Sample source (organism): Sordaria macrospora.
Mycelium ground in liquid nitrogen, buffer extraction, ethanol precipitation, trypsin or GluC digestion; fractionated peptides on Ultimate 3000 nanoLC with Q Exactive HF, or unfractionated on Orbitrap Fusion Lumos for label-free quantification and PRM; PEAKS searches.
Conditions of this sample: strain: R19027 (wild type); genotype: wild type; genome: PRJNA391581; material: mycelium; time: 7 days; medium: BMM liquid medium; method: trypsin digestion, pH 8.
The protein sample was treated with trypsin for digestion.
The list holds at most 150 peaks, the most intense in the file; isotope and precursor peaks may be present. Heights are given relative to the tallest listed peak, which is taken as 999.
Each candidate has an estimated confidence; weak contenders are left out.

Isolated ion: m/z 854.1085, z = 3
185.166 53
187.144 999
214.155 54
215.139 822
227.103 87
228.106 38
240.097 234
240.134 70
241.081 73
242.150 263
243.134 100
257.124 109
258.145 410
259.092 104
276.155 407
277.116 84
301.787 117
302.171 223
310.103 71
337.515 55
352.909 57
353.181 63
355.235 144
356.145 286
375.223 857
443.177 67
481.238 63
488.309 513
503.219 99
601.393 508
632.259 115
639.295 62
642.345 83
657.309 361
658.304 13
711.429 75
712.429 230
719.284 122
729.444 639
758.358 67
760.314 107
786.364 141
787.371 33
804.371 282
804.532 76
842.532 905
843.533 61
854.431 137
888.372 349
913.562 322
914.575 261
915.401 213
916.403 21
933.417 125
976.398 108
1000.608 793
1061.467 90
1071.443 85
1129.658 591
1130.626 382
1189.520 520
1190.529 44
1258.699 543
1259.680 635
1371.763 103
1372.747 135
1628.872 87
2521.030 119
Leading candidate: TLSPEEFEQQLEESALQLLVEK, 0.99
Formula: C113H182N26O41
Monoisotopic mass: 2559.2956 Da
Error: +3.2 ppm
Explained intensity: 78%
Backbone bonds with an ion: 17 of 21
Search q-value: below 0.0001
Organism: Sordaria macrospora
Observed mass: 2559.304 Da
Order taken from the database: T1-L2, P4-E6, E21-K22
What each peak is: 187.144 [a2], 214.155 [int. QL-CO], 215.139 [b2], 227.103 [int. PE], 241.081 [int. EE-H2O], 242.150 [int. QL], 243.134 [int. LE], 257.124 [int. QQ], 258.145 [y2-H2O], 259.092 [int. EE], 276.155 [y2], 277.116 [int. EF], 302.171 [b3], 355.235 [int. LQL], 356.145 [int. PEE], 375.223 [y3], 443.177 [int. SPEE], 488.309 [y4], 601.393 [y5], 632.259 [int. PEEFE], 639.295 [b6-H2O], 657.309 [b6], 711.429 [y6-H2O], 712.429 [y6-NH3], 729.444 [y6], 760.314 [int. PEEFEQ], 786.364 [b7-H2O], 787.371 [b7-H2O isotope], 804.371 [b7], 842.532 [y7], 843.533 [y7 isotope], 913.562 [y8], 915.401 [b8-H2O], 916.403 [b8-H2O isotope], 933.417 [b8], 1000.608 [y9], 1061.467 [b9], 1129.658 [y10], 1189.520 [b10], 1190.529 [b10 isotope], 1258.699 [y11], 1371.763 [y12]